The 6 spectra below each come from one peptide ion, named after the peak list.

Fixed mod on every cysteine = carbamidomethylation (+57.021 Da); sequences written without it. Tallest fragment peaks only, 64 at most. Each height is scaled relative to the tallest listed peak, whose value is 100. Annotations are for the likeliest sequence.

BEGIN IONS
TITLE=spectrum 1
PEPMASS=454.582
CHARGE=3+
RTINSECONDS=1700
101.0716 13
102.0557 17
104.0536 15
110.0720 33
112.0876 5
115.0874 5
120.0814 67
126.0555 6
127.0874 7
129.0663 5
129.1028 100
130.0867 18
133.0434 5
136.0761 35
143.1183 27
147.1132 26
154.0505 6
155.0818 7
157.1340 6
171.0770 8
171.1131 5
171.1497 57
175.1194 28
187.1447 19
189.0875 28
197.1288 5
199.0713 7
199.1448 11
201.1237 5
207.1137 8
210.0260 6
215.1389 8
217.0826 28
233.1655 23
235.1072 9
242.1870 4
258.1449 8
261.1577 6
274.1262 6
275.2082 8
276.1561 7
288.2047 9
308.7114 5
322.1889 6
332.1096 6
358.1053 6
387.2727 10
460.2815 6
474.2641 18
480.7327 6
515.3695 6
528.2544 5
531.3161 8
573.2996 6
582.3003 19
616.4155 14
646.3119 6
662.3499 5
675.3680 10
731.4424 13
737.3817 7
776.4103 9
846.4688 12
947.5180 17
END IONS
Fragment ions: y1 +R at 175.12 | y2 +L at 288.20 | y3 +V at 387.27 | y4 +K at 515.37 | y5 +T at 616.42 | y5^2 at 308.71 | y6 +D at 731.44 | y7 +N[+0.9840] at 846.47 | y8 +T at 947.52 | y8^2 at 474.26 | y10^2 +SE at 582.30 | b2 +VV at 199.14 | y10-18^2 at 573.30 | a2 at 171.15 | int TN[+0.9840]D at 332.11 | immonium E at 102.06 | immonium R-17 at 112.09
Candidate: VVSETN[+0.9840]DTKVLR [firm, 99%]
Calculated mass: 1360.7198 Da
Explained intensity: 28%
Residues the ladder does not order: S3-E4

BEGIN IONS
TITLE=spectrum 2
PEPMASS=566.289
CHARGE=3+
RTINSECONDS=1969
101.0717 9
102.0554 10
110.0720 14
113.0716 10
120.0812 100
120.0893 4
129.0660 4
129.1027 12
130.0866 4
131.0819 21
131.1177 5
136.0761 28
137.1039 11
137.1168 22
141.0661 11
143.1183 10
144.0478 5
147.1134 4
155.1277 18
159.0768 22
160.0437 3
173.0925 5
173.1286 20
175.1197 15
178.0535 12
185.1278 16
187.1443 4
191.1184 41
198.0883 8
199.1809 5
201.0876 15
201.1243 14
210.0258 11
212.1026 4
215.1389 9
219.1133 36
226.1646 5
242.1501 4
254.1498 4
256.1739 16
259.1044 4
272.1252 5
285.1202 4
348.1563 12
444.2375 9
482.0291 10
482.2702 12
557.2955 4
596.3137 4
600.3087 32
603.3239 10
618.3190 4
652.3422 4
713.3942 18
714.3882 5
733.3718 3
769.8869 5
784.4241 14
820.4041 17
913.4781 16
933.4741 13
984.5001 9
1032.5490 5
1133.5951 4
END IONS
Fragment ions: y1 +K[+8.0142] at 155.13 | y2 +T at 256.17 | y4 +PE at 482.27 | y5 +N at 596.31 | y6 +H at 733.37 | y7 +S at 820.40 | y8 +I at 933.47 | y9 +V at 1032.55 | y10 +T at 1133.60 | y14^2 at 769.89 | b2 +AS at 159.08 | y1-18 at 137.12 | b2-18 at 141.07 | b3-18 at 198.09 | a2 at 131.08 | int SGN at 259.10 | immonium E at 102.06 | immonium H at 110.07 | immonium Y at 136.08
Candidate: ASGNYATVISHNPETK[+8.0142] [good, 90%]
Calculated mass: 1695.8308 Da
Explained intensity: 30%
Residues the ladder does not order: A1-S2, G3-A6, P13-E14

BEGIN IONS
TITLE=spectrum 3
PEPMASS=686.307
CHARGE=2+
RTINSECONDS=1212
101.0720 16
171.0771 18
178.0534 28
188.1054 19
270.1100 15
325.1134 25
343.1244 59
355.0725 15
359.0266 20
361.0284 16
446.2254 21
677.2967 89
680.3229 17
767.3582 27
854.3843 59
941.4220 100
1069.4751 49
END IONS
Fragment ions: y4 at 446.23 | y6 +SF at 680.32 | y7 +S at 767.36 | y8 +S at 854.38 | y9 +S at 941.42 | y11 +GA at 1069.48 | b4-17 at 343.12 | a1 at 101.07 | a2 at 188.11 | precursor-18^2 at 677.30
Candidate: QSSGASSSSFSSSR[+10.0083] [good, 90%]
Calculated mass: 1370.5938 Da
Explained intensity: 77%
Residues the ladder does not order: Q1-S3, G4-A5, S9-F10, S11-R14

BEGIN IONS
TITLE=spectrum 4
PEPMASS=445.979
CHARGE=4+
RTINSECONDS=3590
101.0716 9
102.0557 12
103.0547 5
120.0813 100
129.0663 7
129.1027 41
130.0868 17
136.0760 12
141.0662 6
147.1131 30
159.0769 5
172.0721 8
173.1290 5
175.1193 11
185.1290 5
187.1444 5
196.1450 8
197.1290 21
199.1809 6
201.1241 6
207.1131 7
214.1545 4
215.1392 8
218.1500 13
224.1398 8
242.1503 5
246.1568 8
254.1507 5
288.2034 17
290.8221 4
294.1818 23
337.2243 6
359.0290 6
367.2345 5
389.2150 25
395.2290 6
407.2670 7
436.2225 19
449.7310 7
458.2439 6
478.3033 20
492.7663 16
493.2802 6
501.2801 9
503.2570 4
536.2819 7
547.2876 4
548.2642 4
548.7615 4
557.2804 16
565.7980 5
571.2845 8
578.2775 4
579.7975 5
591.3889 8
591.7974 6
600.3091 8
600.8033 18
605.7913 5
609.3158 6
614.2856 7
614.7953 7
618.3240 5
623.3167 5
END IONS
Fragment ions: y1 +K at 147.11 | y2 +A at 218.15 | y4 +GN at 389.22 | y5 +F at 536.28 | y6 +S at 623.32 | b2 +QL at 242.15 | y1-18 at 129.10 | y1-17 at 130.09 | y2-17 at 201.12 | y10-18^2 at 548.26 | y10-17^2 at 548.76 | b2-18 at 224.14 | b3-18 at 337.22 | a1 at 101.07 | a2 at 214.15 | immonium F at 120.08
Candidate: QLLQANPILESFGNAK with a potassium ion in place of a proton (+37.956 Da) (unlocalised) [good, 90%]

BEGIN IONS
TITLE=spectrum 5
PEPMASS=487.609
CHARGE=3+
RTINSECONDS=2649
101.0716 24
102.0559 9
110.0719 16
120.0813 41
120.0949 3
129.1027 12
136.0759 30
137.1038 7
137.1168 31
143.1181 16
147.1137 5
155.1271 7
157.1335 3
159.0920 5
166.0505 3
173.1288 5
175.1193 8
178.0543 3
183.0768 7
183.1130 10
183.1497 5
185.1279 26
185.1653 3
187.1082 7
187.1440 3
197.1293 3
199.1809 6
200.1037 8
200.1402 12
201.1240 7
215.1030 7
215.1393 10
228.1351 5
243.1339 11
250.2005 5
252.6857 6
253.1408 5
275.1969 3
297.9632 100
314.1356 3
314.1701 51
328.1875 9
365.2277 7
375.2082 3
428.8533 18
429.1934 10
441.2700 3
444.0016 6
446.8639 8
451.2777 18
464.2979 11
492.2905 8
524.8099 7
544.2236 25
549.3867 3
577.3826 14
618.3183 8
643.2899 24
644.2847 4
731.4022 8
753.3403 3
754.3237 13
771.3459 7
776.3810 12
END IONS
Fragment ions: y1 +R[+10.0083] at 185.13 | y2 +E at 314.17 | y3 +D at 429.19 | y3^2 at 215.10 | y4 +D at 544.22 | y5 +V at 643.29 | y6 +Q at 771.35 | b2 +LK[+8.0142] at 250.20 | b3 +D at 365.23 | b4 +V at 464.30 | b5 +L at 577.38 | y6-18 at 753.34 | y6-17 at 754.32 | a5 at 549.39 | int DVL at 328.19 | int DVLL at 441.27 | immonium Q at 101.07 | immonium E at 102.06
Candidate: LK[+8.0142]DVLLQVDDER[+10.0083] [firm, 99%]
Calculated mass: 1459.8001 Da
Explained intensity: 33%
Residues the ladder does not order: L1-K2

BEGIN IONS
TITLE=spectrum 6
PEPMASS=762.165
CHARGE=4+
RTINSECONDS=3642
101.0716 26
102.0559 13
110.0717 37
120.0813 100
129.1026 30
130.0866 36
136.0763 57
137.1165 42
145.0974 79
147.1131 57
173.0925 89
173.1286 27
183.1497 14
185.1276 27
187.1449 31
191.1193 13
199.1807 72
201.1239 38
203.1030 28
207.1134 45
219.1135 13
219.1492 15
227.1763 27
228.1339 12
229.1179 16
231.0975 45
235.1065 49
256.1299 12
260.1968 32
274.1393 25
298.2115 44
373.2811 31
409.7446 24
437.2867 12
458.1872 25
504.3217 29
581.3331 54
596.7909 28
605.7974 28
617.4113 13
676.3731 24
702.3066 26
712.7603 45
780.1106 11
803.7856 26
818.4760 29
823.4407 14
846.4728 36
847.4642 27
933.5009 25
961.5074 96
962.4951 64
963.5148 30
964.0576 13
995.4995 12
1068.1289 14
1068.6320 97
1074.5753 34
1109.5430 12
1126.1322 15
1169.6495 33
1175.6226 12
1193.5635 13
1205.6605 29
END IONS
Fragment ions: y1 +R[+10.0083] at 185.13 | y2 +I at 298.21 | y5 +GPE at 581.33 | y7 +TK[+8.0142] at 818.48 | y7^2 at 409.74 | y8 +D at 933.50 | y19^2 at 1068.63 | y19^3 at 712.76 | y20^2 +D at 1126.13 | y21^2 +S at 1169.65 | y21^3 at 780.11 | y22^3 +A at 803.79 | b2 +TA at 173.09 | b3 +T at 274.14 | b3-18 at 256.13 | a2 at 145.10 | immonium E at 102.06 | immonium F at 120.08 | immonium Y at 136.08
Candidate: TATESFASDPILYR[+10.0083]PVAVALDTK[+8.0142]GPEIR[+10.0083] [good, 90%]
Calculated mass: 3044.6177 Da
Explained intensity: 38%
Residues the ladder does not order: T1-A2, E4-F6, P10-L20, T22-K23, G24-E26

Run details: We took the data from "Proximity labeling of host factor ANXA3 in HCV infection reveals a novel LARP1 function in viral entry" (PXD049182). Sample details: organism: Homo sapiens; hepatitis C virus; strain: Huh7.5; material: cell lysate streptavidin pull-down; extract: biotinylated proteins, streptavidin enrichment, in-gel trypsin digest. The protease here was trypsin. The fragmentation method was HCD, and the measurements were made on Q Exactive.